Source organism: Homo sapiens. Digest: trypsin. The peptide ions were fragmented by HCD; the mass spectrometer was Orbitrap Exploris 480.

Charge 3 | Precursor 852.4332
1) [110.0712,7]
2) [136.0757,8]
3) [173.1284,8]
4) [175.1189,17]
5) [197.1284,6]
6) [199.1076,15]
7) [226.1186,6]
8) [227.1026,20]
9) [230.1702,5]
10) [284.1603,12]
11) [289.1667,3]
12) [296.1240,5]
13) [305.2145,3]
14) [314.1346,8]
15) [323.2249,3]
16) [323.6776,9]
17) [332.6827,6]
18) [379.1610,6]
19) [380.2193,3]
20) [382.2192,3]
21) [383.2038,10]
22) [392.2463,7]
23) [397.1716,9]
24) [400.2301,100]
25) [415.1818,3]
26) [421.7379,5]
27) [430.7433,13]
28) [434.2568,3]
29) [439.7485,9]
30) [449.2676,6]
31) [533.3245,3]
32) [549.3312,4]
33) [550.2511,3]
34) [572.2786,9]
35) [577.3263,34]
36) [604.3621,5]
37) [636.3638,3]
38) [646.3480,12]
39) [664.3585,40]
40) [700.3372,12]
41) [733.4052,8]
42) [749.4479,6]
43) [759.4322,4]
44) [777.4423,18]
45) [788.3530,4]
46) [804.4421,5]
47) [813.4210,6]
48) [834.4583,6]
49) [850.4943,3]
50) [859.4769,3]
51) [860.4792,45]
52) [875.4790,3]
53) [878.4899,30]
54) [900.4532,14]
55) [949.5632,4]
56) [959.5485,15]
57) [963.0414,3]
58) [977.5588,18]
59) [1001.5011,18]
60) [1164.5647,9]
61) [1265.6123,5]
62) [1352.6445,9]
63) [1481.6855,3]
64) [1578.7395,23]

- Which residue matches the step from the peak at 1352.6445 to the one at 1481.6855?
  Observed 129.0410, residue mass 129.0426, matched to glutamate (E).

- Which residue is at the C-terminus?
  It is arginine (R).

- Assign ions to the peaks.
  - imm. Y, 136.08
- y1, 175.12
- VP internal, 197.13
- PE-CO internal, 199.11
- PQ internal, 226.12
- PE internal, 227.10
- PES-H2O internal, 296.12
- intact tag, 305.21
- PES internal, 314.13
- y3-H2O, 382.22
- y3-NH3, 383.20
- b1, 392.25
- y3, 400.23
- PEST internal, 415.18
- b2, 449.27
- a3, 549.33
- y5, 572.28
- b3, 577.33
- a4, 636.36
- b4-H2O, 646.35
- b4, 664.36
- y6, 700.34
- a5, 749.45
- b5-H2O, 759.43
- b5, 777.44
- y7, 813.42
- a6, 850.49
- b6-H2O, 860.48
- b6, 878.49
- y8, 900.45
- a7, 949.56
- b7-H2O, 959.55
- b7, 977.56
- y9, 1001.50
- y10, 1164.56
- y11, 1265.61
- y12, 1352.64
- y13, 1481.69
- y14, 1578.74

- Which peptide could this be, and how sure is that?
  (+304.21)-SGQSLTVPESTYTSIQGDPQR
Assignment confidence: almost certain

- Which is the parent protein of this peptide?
  Phosphoprotein associated with glycosphingolipid-enriched microdomains 1 (PAG1, Q9NWQ8), residues 330 to 350.

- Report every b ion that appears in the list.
  b1, b2, b3, b4, b5, b6 and b7.